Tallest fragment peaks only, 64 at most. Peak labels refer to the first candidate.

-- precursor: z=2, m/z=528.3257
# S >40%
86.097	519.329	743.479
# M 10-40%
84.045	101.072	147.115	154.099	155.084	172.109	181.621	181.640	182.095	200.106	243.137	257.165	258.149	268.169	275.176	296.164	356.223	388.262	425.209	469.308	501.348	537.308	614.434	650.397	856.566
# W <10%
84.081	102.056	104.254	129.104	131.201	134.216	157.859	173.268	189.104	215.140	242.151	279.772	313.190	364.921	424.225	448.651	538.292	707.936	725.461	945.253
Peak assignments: 147.115 is y1 +K, 275.176 is y2 +Q, 388.262 is y3 +I, 501.348 is y4 +L, 614.434 is y5 +L, 743.479 is y6 +E, 856.566 is y7 +I, 200.106 is b2 +QA, 313.190 is b3 +I, 129.104 is y1-H2O, 257.165 is y2-H2O, 258.149 is y2-NH3, 725.461 is y6-H2O, 182.095 is b2-H2O, 296.164 is b3-NH3, 424.225 is b4-H2O, 425.209 is b4-NH3, 537.308 is b5-H2O, 538.292 is b5-NH3, 650.397 is b6-H2O, 101.072 is a1, 172.109 is a2, 519.329 is prec-H2O++, 215.140 is int. IE-CO, 243.137 is int. IE, 356.223 is int. IEL, 469.308 is int. IELL, 84.045 is immonium E-H2O, 84.081 is immonium K-NH3, 86.097 is immonium L/I, 102.056 is immonium E
Interpretation: QAIELLIQK
Assignment confidence: confident
Formula: C48H86N12O14 | Error: -1.7 ppm | Matched intensity: 80% | Bonds covered: 7 of 8 | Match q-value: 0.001 | Precursor neutral mass: 1054.637 Da

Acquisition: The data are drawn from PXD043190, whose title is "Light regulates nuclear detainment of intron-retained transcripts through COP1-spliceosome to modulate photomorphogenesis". Taxon: Arabidopsis thaliana. The sample: genotype: DCS3 overexpression (HA tag); treatment: immunoprecipitation bait DCS3 (HA tag). Proteolysis was carried out with trypsin. Fragmentation was carried out by HCD, with Orbitrap Fusion as the instrument.